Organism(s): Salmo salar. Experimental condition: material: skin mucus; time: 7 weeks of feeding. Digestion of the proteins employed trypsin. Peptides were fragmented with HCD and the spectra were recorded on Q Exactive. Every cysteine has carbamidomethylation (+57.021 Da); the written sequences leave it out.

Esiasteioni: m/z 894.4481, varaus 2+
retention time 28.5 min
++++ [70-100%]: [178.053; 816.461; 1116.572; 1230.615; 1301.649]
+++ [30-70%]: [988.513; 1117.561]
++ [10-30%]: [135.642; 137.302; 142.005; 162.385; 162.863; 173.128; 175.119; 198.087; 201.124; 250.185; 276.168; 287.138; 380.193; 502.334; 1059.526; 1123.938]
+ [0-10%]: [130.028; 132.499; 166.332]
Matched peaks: 175.119 = y_1; 276.168 = y_2; 502.334 = y_4; 816.461 = y_7; 988.513 = y_9; 1116.572 = y_11; 1230.615 = y_12; 1301.649 = y_13; 201.124 = b_2; 173.128 = a_2; 287.138 = int AGSA
Suggested sequence: SLAGSAANGAGDQGELITR - secure
Mods: none; Chemical formula: C72H122N24O29; Calculated monoisotopic mass: 1786.8810 Da; Backbone bonds with an ion: 9 of 18; Order not fixed by the main ion series: S1-L2, A3-A6, G9-A10, G11-D12, Q13-E15